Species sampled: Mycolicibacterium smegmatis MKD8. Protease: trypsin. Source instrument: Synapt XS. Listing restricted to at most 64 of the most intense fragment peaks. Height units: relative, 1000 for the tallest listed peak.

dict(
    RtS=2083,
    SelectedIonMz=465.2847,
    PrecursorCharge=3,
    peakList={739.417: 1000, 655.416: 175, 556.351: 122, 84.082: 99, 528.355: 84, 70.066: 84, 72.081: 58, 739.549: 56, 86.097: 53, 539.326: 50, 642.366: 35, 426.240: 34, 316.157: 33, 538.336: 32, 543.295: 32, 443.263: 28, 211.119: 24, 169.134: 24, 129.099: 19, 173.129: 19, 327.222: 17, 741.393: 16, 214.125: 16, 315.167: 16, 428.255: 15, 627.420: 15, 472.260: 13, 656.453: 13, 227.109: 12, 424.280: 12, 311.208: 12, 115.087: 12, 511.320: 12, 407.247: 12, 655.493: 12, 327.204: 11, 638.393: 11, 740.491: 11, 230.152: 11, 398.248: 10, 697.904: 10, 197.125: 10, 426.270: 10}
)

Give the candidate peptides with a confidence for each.
KTVNIVPVARPEA
Confidence: 99%

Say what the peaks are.
imm. P at 70.07, imm. V at 72.08, imm. K-17 at 84.08, imm. L/I at 86.10, b2 at 230.15, b3-18 at 311.21, internal TVN at 315.17, y3 at 316.16, internal VNI at 327.20, b4-17 at 426.24, b8(2+) at 426.27, internal TVNI at 428.26, b4 at 443.26, y4 at 472.26, a5 at 528.36, b5-18 at 538.34, b5-17 at 539.33, y5 at 543.30, b5 at 556.35, b6-17 at 638.39, y6 at 642.37, b6 at 655.42, y7 at 739.42

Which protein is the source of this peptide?
Large ribosomal subunit protein bL27 (rpmA, A0R150), residues 76 to 88.

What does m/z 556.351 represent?
Ion: b5. m/z: 556.351. Corresponds to the first 5 residues (KTVNI), charge 1+.

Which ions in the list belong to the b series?
b2, b4, b5, b6 and b8.